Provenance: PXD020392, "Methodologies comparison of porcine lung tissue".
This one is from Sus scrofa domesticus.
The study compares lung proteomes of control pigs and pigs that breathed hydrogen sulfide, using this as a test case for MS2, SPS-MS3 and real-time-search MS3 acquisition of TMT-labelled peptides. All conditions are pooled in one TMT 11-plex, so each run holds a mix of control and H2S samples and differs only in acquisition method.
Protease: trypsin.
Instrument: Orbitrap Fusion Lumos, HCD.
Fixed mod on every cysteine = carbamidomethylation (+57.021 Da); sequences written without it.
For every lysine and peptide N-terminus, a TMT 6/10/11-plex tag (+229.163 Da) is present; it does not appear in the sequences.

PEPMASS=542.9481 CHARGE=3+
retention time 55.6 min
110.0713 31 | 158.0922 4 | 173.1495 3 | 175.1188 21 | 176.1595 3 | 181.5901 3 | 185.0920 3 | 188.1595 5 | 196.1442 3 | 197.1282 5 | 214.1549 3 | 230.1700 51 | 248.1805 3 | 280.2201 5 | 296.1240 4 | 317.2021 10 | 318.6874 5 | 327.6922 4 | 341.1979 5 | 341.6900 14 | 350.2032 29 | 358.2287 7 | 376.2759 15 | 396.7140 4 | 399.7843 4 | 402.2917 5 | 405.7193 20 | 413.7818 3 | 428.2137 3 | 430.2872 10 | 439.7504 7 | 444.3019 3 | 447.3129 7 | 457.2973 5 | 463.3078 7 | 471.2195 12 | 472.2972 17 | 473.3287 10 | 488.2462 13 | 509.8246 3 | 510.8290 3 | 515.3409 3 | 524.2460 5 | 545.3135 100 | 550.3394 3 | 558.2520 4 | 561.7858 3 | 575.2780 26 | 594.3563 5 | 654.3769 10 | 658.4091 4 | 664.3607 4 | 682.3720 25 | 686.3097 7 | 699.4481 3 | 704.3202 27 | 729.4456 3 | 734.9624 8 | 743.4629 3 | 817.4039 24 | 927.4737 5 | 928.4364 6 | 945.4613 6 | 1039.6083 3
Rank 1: SIN[+0.9840]HQIESPSER (0.99)
Theoretical neutral mass: 1625.8212 Da
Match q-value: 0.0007
Marked peaks: 175.1188: y1, 488.2462: y4, 575.2780: y5, 704.3202: y6, 817.4039: y7, 945.4613: y8, 317.2021: b1, 430.2872: b2, 545.3135: b3, 682.3720: b4, 341.6900: b4^2, 405.7193: b5^2, 158.0922: y1-17, 471.2195: y4-17, 558.2520: y5-17, 686.3097: y6-18, 928.4364: y8-17, 664.3607: b4-18, 396.7140: b5-18^2, 561.7858: b8-17^2, 402.2917: a2, 654.3769: a4, 185.0920: internal-SP, 110.0713: immonium H, 230.1700: intact tag